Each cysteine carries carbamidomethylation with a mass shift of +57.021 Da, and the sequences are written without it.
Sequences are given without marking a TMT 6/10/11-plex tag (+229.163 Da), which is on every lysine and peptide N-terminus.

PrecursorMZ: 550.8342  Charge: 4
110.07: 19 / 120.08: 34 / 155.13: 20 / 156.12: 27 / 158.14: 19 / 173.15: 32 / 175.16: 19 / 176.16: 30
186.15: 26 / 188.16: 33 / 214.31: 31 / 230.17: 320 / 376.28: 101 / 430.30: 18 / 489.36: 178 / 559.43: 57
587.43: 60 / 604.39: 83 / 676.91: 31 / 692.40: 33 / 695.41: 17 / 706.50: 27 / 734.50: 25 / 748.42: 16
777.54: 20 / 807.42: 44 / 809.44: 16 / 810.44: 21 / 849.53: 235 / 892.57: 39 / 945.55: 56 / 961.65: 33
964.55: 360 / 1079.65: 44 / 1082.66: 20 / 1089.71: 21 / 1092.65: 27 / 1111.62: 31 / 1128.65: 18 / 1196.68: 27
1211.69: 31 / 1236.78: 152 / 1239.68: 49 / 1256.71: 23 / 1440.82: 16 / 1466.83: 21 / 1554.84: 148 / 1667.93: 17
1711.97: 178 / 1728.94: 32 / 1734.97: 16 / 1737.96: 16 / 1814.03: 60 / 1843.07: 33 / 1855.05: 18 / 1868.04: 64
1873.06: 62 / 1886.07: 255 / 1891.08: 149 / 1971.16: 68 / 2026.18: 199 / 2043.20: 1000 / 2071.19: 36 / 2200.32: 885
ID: KFDDFQKDLK (prob. 0.99)
Modified residues: only the fixed ones; Molecular formula: C91[13C]16H170N18[15N]4O26; Precursor mass error: +0.1 ppm; Share of listed intensity explained: 50%; Protein match: Spectrin alpha chain, non-erythrocytic 1 (SPTAN1, Q13813); Organism: Homo sapiens; Neutral mass: 2199.308 Da
Identified fragments: 120.08 [imm. F], 230.17 [whole tag], 376.28 [y1+], 489.36 [y2+], 559.43 [a1+], 587.43 [b1+], 604.39 [y3+], 706.50 [a2+], 734.50 [b2+], 748.42 [int(DFQK)], 849.53 [b3+], 961.65 [y4+], 964.55 [b4+], 1089.71 [y5+], 1111.62 [b5+], 1211.69 [a6+], 1236.78 [y6+], 1239.68 [b6+], 1466.83 [y8+], 1711.97 [b8+], 2200.32 [prec+]

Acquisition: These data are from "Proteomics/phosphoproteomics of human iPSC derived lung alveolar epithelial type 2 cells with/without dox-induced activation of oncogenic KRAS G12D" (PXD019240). The specimen is from Homo sapiens. Protein digestion was performed with trypsin. The instrument used was Q Exactive HF-X. Multiply charged fragments may be listed at their singly charged m/z, since the data were charge-deconvoluted.